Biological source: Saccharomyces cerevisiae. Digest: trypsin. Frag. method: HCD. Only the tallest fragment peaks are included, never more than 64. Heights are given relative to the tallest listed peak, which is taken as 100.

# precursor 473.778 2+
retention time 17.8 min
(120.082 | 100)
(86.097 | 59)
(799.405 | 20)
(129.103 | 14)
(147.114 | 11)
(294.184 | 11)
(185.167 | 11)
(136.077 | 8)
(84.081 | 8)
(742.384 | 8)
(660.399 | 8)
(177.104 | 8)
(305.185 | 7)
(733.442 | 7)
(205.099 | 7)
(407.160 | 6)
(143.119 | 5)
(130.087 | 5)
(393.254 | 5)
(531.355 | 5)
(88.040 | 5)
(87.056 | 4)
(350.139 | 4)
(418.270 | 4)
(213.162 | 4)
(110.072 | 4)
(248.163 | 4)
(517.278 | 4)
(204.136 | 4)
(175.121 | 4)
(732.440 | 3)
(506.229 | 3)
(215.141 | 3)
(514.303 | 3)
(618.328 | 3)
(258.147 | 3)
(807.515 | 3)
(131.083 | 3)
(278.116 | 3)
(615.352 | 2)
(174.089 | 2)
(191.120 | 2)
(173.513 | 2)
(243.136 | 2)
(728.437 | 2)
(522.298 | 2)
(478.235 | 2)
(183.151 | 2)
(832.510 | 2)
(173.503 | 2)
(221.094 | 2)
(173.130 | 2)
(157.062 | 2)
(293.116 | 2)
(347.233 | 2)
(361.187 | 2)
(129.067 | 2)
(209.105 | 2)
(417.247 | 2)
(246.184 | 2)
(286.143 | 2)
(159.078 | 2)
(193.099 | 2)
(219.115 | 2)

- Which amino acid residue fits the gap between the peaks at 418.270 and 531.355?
  Here the gap is 113.085, a match for leucine or isoleucine (L/I) with its residue mass of 113.084.

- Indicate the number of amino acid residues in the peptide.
  Its length is 9 residues.

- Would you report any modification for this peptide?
  Negative.

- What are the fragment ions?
  - 84.081: imm K-NH3
- 86.097: imm L/I
- 87.056: a1
- 129.103: y1-H2O
- 130.087: y1-NH3
- 147.114: y1
- 347.233: y3
- 418.270: y4
- 531.355: y5
- 832.510: y8

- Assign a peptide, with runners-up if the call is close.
  NGLMLASIK (confidence 99%)
Probably co-isolated: FGGYEVFK, charge 2, m/z 473.74; its peaks: b2 205.099, y2 294.184, y3 393.254, y4 522.298, y6 742.384, y7 799.405